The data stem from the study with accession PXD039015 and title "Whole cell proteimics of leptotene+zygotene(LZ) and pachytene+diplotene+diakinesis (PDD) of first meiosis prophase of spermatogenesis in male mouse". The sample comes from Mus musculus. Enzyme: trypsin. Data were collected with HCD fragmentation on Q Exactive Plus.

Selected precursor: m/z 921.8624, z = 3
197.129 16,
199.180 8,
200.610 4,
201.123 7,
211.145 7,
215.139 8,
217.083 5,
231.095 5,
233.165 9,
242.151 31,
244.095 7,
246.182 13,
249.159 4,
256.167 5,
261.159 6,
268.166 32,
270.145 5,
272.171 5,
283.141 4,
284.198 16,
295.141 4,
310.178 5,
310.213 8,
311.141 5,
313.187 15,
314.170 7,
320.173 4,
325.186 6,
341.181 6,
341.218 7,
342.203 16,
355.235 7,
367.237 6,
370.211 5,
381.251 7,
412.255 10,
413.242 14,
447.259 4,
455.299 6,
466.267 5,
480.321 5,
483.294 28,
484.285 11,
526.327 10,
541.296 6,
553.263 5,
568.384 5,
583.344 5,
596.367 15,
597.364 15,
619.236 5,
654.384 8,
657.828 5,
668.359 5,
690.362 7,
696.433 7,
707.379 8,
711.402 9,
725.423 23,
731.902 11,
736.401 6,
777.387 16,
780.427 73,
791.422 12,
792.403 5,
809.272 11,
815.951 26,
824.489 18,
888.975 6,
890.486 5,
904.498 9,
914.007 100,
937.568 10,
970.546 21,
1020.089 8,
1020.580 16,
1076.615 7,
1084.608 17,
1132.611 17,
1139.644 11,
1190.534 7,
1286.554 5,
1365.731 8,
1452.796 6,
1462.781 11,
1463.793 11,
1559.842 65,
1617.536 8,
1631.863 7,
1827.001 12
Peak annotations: y(17)^2+ at 914.007, y(14)^2+ at 780.427, y(14) at 1559.842, internal-PVA at 268.166, internal-LQ at 242.151, b(5) at 483.294, y(15)^2+ at 815.951, b(7) at 725.423, y(18)^2+ at 970.546, b(8) at 824.489, y(20)^2+ at 1084.608, internal-PV at 197.129, b(3) at 284.198, internal-LEV at 342.203, internal-LQA at 313.187, internal-ALEV at 413.242, y(2) at 246.182, y(17) at 1827.001, y(13) 13C at 1463.793, y(10) at 1139.644, y(13) at 1462.781, y(13)^2+ at 731.902, b(9) at 937.568, b(4) at 412.255, internal-LT at 215.139, y(19)^2+ at 1020.089, y(12) at 1365.731, internal-VLP at 310.213, internal-LP at 211.145, internal-LPVA at 381.251, internal-VLQ at 341.218, internal-ALE at 314.170, a(5) at 455.299, b(5)-NH3 at 466.267
Best match: AVLQALEVLPVAPPPEPRPLTAEEVK
Confidence in the match: 0.99
Elemental formula: C127H211N31O37 | Calculated monoisotopic mass: 2762.5582 Da | Precursor error: +2.6 ppm | Bonds covered: 13 of 25 | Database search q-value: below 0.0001 | From protein: ATPase family AAA domain-containing protein 2 (Atad2, Q8CDM1) | Location: 600-625 | Neutral mass: 2762.565 Da